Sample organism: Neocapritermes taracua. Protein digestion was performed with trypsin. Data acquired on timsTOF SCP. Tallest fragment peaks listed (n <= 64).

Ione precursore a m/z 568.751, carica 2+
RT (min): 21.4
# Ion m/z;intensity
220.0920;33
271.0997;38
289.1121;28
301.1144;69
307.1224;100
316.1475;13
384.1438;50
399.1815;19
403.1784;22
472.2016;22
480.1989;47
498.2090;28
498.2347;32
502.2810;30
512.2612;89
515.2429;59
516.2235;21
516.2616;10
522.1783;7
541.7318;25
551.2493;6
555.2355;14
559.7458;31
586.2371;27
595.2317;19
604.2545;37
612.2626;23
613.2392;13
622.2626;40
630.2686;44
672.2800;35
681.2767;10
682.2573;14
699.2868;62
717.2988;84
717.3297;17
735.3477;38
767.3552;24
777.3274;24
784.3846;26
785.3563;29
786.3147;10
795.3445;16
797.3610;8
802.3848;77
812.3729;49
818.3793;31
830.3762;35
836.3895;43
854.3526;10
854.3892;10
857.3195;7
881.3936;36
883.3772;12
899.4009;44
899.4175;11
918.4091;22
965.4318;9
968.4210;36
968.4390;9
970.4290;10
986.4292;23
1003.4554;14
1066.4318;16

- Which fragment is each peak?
  220.0920 = y2 +SN; 307.1224 = y3 +S; 622.2626 = y6 +DSI; 735.3477 = y7 +L; 836.3895 = y8 +T; 965.4318 = y9 +E; 301.1144 = b3 +NGE; 515.2429 = b5 +TL; 630.2686 = b6 +D; 717.2988 = b7 +S; 830.3762 = b8 +I; 289.1121 = y3-H2O; 403.1784 = y4-NH3; 604.2545 = y6-H2O; 717.3297 = y7-H2O; 818.3793 = y8-H2O; 384.1438 = b4-H2O; 498.2090 = b5-NH3; 612.2626 = b6-H2O; 613.2392 = b6-NH3; 699.2868 = b7-H2O; 812.3729 = b8-H2O; 899.4009 = b9-H2O; 986.4292 = b10-H2O; 802.3848 = a8; 559.7458 = parent-H2O^2; 316.1475 = int(LDS)

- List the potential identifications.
  NGETLDSISSN (0.99)